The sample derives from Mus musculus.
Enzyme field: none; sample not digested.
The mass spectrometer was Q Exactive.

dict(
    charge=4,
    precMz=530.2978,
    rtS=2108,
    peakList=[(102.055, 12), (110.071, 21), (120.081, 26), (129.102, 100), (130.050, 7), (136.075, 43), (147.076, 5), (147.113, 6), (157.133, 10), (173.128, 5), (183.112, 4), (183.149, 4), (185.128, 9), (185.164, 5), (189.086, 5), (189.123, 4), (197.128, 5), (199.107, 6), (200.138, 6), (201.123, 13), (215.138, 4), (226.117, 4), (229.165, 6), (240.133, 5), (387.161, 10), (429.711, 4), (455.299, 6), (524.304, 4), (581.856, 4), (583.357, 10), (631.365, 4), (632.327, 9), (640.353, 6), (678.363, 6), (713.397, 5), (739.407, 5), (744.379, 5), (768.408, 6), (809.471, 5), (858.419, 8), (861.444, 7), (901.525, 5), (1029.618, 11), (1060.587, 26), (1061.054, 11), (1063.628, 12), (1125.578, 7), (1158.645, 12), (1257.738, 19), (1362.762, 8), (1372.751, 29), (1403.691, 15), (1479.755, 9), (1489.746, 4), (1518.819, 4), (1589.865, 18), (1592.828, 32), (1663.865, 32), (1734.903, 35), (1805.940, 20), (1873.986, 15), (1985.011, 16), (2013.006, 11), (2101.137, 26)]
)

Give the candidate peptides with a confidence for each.
KALAAAGYDVEKNNSRIKLG, 99%

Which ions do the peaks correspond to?
- 136.075: Y immonium
- 1734.903: y16
- 1663.865: y15
- 1592.828: y14
- 1372.751: y12
- 1805.940: y17
- 1257.738: y11
- 102.055: E immonium
- 1158.645: y10
- 1029.618: y9
- 583.357: b7
- 861.444: b9
- 640.353: y18 3+
- 768.408: y13 2+
- 455.299: b5
- 200.138: b2
- 678.363: y12-NH3 2+
- 901.525: y8
- 1518.819: y13-NH3
- 183.112: b2-NH3
- 189.123: y2